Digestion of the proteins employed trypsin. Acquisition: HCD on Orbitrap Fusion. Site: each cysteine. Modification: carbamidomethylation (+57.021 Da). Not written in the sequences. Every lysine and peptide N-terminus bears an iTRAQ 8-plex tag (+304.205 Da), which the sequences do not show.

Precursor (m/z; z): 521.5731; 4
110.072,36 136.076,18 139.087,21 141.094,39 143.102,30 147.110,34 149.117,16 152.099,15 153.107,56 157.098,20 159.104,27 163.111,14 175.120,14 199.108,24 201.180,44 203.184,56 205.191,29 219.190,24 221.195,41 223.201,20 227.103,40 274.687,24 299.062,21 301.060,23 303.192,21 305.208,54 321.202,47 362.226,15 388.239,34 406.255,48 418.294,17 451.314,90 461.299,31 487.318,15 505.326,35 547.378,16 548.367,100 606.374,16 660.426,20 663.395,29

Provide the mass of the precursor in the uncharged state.
Neutral mass = 4 × (m/z − 1.00728) = 2082.263 Da.

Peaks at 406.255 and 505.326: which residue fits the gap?
With a residue mass of 99.068, valine (V) matches the gap of 99.071.

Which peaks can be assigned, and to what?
{"y1": 451.31, "y2": 548.37, "y2(2+)": 274.69, "y4(2+)": 547.38, "y6(2+)": 660.43, "b1": 406.26, "b2": 505.33, "b3": 606.37, "b4": 663.40, "b2-18": 487.32}

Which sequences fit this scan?
TVTGTPELKPK
Match probability: 99%